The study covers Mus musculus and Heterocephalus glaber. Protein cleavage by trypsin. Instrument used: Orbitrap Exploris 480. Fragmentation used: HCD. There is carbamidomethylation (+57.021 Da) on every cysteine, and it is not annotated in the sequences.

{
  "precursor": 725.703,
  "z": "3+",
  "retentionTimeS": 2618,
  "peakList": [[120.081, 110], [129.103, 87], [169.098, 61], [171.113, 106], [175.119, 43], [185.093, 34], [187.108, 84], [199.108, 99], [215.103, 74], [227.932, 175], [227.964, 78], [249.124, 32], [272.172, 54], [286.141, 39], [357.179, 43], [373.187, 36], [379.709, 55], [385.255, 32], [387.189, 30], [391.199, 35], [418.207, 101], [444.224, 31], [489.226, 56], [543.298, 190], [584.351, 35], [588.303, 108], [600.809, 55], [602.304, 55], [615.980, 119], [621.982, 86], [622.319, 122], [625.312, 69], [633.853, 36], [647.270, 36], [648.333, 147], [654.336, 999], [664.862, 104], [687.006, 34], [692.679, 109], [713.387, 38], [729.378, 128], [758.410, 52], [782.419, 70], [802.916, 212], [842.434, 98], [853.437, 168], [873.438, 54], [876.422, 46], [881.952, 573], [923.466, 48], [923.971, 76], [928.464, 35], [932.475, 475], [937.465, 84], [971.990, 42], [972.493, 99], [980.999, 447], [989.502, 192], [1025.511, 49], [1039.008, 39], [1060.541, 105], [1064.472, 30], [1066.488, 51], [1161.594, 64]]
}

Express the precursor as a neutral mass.
2174.087 Da [(m/z − 1.00728) × 3].

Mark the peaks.
imm. F (120.081), int. PT-CO (171.113), y1 (175.119), a2 (187.108), int. PT (199.108), b2 (215.103), int. TF (249.124), int. PTGT (357.179), y6²⁺ (379.709), y4 (489.226), y9²⁺ (543.298), y10²⁺ (600.809), y5 (602.304), y16³⁺ (621.982), y16³⁺ isotope (622.319), y17³⁺ (654.336), y11²⁺ (664.862), y18³⁺ (692.679), y12²⁺ (729.378), y6 (758.410), y13²⁺ (802.916), y14²⁺ (853.437), y7 (873.438), y15²⁺ (881.952), y16-H2O²⁺ (923.466), y16-NH3²⁺ (923.971), y16²⁺ (932.475), y17-H2O²⁺ (971.990), b17²⁺ (972.493), y17²⁺ (980.999)

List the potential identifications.
- VDPTGTFEKDVIDRLPCGR - 99%